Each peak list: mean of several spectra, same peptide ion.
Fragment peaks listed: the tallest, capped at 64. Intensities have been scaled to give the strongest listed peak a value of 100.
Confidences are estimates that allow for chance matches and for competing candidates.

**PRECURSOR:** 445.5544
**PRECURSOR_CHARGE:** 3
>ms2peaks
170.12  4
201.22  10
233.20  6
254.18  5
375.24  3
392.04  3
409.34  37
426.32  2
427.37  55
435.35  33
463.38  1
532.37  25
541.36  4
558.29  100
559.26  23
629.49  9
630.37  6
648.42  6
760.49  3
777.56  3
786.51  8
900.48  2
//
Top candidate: HFSADIDNFLR
Assignment confidence: highly likely, 90%
Modifications: none | Elemental formula: C60H87N17O18 | Calculated mass: 1333.6415 Da | Explained intensity: 57% | Cleavages seen: 3 of 10
Peak identities:
- y3, 435.35
- y6, 777.56
- b5, 558.29
- b7, 786.51
- b8, 900.48
- y4-NH3, 532.37
- y6-NH3, 760.49
- b5 isotope, 559.26

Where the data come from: Taxonomy: Zea mays. MS/MS fragmentation: HCD. Fragment masses are of low resolution, good to about 0.5 m/z.